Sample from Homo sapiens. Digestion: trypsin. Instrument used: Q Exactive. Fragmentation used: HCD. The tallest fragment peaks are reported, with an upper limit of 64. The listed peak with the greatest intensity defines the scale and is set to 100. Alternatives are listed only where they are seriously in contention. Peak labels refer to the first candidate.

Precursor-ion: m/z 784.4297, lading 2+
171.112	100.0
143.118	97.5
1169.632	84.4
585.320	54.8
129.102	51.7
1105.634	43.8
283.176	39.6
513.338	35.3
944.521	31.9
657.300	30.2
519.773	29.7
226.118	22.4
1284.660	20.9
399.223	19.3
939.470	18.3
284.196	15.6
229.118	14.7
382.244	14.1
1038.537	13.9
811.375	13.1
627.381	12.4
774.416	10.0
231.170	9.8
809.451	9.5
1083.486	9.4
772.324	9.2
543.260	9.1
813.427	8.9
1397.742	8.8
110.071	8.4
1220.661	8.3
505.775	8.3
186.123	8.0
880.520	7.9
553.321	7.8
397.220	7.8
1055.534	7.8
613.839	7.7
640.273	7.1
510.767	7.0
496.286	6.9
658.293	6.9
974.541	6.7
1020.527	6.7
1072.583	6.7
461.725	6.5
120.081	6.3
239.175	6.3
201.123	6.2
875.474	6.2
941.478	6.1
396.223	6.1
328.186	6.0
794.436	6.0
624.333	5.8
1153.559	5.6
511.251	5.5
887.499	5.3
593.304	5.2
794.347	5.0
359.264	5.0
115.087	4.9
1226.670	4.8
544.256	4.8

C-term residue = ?
L/I, that is, leucine or isoleucine.

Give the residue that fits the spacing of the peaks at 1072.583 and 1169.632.
Observed 97.049, residue mass 97.053, matched to proline (P).

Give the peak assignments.
a2 143.118, b2 171.112, internal-GK 186.123, internal-LD-CO 201.123, internal-PQ 226.118, internal-LD 229.118, y2 231.170, internal-PGK 283.176, b3 284.196, internal-VLD 328.186, y3 359.264, internal-PGKV 382.244, internal-PQGL 396.223, internal-NPGK 397.220, b4 399.223, y5 513.338, internal-PQGLM[+15.9949] 543.260, y11-CH4SO++ 553.321, y11++ 585.320, b6 624.333, y6 627.381, internal-PQGLM[+15.9949]N 657.300, y7 774.416, b8 794.436, y9-CH4SO 880.520, y8 887.499, b9 941.478, y9 944.521, y10 1072.583, y11-CH4SO 1105.634, y11 1169.632, y12-CH4SO 1220.661, y12 1284.660, y13 1397.742

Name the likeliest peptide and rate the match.
AVLDPQGLM[+15.9949]NPGKVL - confident, 99%

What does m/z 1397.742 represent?
m/z 1397.742 = y13; the last 13 residues (LDPQGLMNPGKVL), charge 1+.

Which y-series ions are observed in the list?
y2, y3, y5, y6, y7, y8, y9, y10, y11, y12 and y13.

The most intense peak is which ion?
You are looking at b2 at m/z 171.112, which corresponds to the first 2 residues (AV), charge 1+.